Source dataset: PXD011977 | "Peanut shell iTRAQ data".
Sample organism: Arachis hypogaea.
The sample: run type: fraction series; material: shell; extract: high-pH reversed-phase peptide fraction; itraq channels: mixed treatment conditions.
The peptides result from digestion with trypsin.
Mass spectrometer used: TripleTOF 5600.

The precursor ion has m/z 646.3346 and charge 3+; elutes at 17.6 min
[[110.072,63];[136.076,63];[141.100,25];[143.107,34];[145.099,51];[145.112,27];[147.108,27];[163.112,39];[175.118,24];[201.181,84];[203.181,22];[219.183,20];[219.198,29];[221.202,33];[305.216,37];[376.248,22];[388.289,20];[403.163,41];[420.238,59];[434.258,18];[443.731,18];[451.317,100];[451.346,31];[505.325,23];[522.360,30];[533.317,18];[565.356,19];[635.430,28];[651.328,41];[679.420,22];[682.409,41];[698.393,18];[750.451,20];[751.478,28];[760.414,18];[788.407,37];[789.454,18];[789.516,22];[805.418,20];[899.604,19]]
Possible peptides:
#1 (itraq8)-ASMGHPEPFDLK(itraq8) (90%)
Modified residues: an iTRAQ 8-plex tag on the N-terminus and an iTRAQ 8-plex tag on K12 | Calculated mass: 1936.0338 Da | Share of listed intensity explained: 26% | Bond coverage: 5 of 11
Marked peaks:
110.072 → immonium H
305.216 → whole tag
376.248 → b1
451.317 → y1
651.328 → b4
679.420 → y3
760.414 → a5
788.407 → b5